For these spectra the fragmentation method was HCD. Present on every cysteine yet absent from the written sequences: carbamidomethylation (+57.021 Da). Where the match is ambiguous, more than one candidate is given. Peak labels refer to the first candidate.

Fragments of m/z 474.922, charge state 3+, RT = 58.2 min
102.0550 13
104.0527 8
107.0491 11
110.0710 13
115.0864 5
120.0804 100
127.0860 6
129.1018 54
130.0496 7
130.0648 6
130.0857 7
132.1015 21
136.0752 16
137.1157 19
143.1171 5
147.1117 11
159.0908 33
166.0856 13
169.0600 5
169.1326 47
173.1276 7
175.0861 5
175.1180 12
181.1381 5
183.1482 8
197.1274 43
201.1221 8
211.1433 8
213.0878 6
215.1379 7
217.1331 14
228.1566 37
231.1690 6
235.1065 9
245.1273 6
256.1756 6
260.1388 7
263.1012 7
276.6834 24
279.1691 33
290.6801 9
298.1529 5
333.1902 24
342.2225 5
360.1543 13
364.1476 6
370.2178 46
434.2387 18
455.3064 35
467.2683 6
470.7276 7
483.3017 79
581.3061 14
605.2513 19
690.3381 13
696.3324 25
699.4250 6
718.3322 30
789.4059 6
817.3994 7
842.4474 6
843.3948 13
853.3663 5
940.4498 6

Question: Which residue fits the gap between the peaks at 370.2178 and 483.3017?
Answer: The peaks are 113.0839 apart, matching leucine or isoleucine (L/I) with residue mass 113.0841.

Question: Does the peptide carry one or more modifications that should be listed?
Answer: No, none to report.

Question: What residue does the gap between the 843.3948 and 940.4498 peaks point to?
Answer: They sit 97.0550 apart, and that matches proline (P) (residue mass 97.0528).

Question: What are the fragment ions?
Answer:
y1: 147.1117
y2: 333.1902
y3: 434.2387
y4: 581.3061
y5: 696.3324
y6: 843.3948
y7: 940.4498
y7++: 470.7276
b2: 256.1756
b3: 370.2178
b4: 483.3017
b5++: 290.6801
b7: 842.4474
y1-H2O: 129.1018
y1-NH3: 130.0857
b2-NH3++: 120.0804
a3: 342.2225
a4: 455.3064
int PFD: 360.1543
int DFT: 364.1476
imm(W): 159.0908

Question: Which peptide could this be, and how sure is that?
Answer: VRNLPFDFTWK (prob. 0.99)

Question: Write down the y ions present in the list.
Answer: y1, y2, y3, y4, y5, y6 and y7.

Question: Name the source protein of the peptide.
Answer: Heterogeneous nuclear ribonucleoprotein M (HNRNPM, P52272), residues 657 to 667.